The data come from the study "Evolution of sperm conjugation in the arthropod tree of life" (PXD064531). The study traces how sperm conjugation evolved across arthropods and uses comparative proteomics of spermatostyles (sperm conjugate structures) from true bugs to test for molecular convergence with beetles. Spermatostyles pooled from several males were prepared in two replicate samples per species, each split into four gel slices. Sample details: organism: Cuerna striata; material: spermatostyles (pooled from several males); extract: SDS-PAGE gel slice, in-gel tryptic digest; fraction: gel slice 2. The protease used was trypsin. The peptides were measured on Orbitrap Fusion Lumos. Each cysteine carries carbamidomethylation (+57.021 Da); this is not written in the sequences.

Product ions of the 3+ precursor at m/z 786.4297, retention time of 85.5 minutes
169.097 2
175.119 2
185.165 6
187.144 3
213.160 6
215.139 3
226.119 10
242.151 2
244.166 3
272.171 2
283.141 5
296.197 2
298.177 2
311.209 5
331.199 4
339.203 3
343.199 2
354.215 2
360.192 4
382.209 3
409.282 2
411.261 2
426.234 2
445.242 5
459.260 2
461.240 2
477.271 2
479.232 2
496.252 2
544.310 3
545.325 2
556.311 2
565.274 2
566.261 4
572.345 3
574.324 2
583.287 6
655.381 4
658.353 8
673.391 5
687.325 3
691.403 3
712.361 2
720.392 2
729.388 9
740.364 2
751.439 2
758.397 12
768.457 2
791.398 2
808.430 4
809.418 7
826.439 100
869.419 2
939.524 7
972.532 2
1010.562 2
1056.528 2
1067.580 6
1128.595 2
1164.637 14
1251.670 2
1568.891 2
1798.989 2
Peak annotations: {"y2": 244.166, "y3": 331.199, "y4": 445.242, "y5": 544.310, "y6": 658.353, "y7": 729.388, "y8": 826.439, "y9": 939.524, "y10": 1010.562, "y11": 1067.580, "y12": 1164.637, "y13": 1251.670, "b2": 213.160, "b4": 477.271, "b6": 691.403, "y7-NH3": 712.361, "y8-H2O": 808.430, "y8-NH3": 809.418, "b4-H2O": 459.260, "b5-H2O": 572.345, "b6-H2O": 673.391, "a2": 185.165, "int. PA": 169.097, "int. TL-CO": 187.144, "int. TL": 215.139, "int. PGA": 226.119, "int. LQ": 242.151, "int. PAN": 283.141, "int. PGAI": 339.203, "int. TLQ": 343.199, "int. PANV": 382.209, "int. PANVN": 496.252, "int. PANVNS": 583.287}
Suggested sequence: VLYTLTLQSSSPGAIPANVNSPK
Estimated confidence: firm
Calculated mass: 2356.2638 Da
Precursor error: +1.5 ppm
Bonds covered: 15 of 22
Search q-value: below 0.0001
Precursor neutral mass: 2356.267 Da